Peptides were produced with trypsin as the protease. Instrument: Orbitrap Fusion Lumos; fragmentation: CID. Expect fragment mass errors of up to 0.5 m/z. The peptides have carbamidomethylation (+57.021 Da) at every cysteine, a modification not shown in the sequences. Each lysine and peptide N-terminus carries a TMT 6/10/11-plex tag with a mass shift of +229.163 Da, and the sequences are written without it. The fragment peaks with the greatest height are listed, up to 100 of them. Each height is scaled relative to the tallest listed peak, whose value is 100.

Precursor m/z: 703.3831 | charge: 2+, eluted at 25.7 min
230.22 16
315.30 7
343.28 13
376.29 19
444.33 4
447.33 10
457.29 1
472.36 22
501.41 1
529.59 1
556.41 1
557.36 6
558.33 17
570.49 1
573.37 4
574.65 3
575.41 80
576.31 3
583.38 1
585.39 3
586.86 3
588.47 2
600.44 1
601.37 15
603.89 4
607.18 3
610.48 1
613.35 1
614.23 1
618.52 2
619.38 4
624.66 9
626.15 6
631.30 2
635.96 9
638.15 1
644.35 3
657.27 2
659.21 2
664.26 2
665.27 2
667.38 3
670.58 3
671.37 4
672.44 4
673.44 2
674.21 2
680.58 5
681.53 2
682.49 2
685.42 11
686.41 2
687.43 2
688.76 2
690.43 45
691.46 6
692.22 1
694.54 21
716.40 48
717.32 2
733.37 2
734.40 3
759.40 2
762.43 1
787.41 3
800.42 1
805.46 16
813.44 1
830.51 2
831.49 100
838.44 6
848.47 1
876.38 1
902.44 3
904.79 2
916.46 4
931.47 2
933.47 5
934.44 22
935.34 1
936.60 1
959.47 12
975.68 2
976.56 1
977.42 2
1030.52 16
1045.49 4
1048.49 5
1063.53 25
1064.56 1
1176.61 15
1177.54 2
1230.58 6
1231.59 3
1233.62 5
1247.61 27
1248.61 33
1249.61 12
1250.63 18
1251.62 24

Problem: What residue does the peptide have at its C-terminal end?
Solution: Lysine (K).

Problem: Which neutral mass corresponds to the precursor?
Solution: Using (m/z − 1.00728) × 2, the mass is 1404.752 Da.

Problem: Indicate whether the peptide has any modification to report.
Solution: Nope.

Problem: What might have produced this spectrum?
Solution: LEEDDQAK
P(correct): 99%

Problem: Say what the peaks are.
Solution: {"831.49": "b5", "575.41": "y3", "716.40": "b4", "690.43": "y4", "1063.53": "y7", "934.44": "y6", "472.36": "b2", "694.54": "precursor-H2O++", "376.29": "y1", "558.33": "y3-NH3", "805.46": "y5", "1030.52": "b7", "601.37": "b3", "343.28": "b1", "959.47": "b6", "447.33": "y2", "315.30": "a1", "557.36": "y3-H2O", "691.46": "y4 isotope", "444.33": "a2", "573.37": "a3", "1045.49": "y7-H2O", "916.46": "y6-H2O", "787.41": "y5-H2O", "576.31": "y3 isotope", "717.32": "b4 isotope", "935.34": "y6 isotope", "1064.56": "y7 isotope"}

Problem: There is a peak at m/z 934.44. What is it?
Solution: The ion y6 accounts for m/z 934.44: the last 6 residues (EDDQAK), charge 1+.